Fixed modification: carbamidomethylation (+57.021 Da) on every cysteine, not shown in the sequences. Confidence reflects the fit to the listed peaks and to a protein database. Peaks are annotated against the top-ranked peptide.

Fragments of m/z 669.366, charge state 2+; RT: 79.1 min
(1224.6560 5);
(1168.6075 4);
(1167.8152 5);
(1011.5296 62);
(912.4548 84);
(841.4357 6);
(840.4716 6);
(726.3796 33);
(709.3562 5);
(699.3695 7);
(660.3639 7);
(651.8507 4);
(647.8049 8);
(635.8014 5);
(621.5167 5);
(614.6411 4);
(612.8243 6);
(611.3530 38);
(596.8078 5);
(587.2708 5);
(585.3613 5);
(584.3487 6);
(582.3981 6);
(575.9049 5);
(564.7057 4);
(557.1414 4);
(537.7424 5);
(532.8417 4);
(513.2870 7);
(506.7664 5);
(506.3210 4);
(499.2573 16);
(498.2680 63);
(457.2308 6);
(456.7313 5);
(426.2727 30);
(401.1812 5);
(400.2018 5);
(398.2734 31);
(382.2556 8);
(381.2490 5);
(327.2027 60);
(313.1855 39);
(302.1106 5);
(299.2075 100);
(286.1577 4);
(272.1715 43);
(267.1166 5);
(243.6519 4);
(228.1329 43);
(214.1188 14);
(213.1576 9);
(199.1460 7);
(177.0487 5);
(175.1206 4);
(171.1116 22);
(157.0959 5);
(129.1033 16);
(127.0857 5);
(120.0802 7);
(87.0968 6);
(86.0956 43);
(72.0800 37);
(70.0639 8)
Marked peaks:
- imm(P), 70.0639
- imm(V), 72.0800
- imm(L/I), 86.0956
- internal GV-28, 129.1033
- internal GV, 157.0959
- b2, 171.1116
- y1, 175.1206
- internal VV, 199.1460
- internal GGV, 214.1188
- b3, 228.1329
- y2, 272.1715
- internal VW, 286.1577
- a4, 299.2075
- internal GGVV, 313.1855
- b4, 327.2027
- internal VWD, 401.1812
- b5, 426.2727
- y7^2, 456.7313
- y7^2+i, 457.2308
- y4, 498.2680
- y5, 611.3530
- y11^2, 612.8243
- prec-18^2, 660.3639
- b7-18, 709.3562
- y6, 726.3796
- b8, 840.4716
- y7, 912.4548
- y8, 1011.5296
- y11, 1224.6560
Rank 1: LGGVVWDLPEPR - 0.99
Modified residues: none | Chemical formula: C62H96N16O17 | Bond coverage: 10 of 11 | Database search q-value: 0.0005

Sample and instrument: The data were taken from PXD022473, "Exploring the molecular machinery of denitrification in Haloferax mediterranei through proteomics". Biological source: Haloferax mediterranei ATCC 33500. Experimental condition: strain: R-4 (ATCC 33500); material: membrane fraction (detergent micelles); genotype: wild type; treatment: anaerobic with 50 mM nitrate (denitrifying); time: 6 days anaerobic incubation; medium: 20% salt water with 0.5% yeast extract; extract: Triton X-100 solubilised membrane proteins; method: reversed-phase peptide LC, positive ESI QTOF, Auto MS/MS. Digest: trypsin. Precursor fragmentation: CID.